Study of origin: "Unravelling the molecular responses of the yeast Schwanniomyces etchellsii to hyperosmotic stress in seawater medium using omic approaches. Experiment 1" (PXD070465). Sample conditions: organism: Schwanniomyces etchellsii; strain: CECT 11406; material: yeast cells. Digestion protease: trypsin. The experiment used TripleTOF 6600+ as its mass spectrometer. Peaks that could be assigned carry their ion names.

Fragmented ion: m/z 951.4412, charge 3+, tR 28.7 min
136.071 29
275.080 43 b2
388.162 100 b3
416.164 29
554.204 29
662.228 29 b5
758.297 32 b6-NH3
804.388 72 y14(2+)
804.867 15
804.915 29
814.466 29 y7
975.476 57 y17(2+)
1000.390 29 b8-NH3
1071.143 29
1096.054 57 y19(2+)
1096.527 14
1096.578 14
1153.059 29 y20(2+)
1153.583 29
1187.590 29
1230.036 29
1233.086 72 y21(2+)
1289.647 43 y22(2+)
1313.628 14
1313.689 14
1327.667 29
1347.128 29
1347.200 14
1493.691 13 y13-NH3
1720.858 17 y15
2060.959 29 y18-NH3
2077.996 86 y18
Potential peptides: {"C[Carbamidomethyl]NLC[Carbamidomethyl]NLQNDIPAAFEYDETRGVPR": "90%"}
Formula: C120H186N36O41S2; Mass error: +0.0 ppm; Bond coverage: 9 of 23; Neutral mass: 2851.302 Da; Order not fixed by the main ion series: C1-N2, N8-D9, P11-D17, E18-R24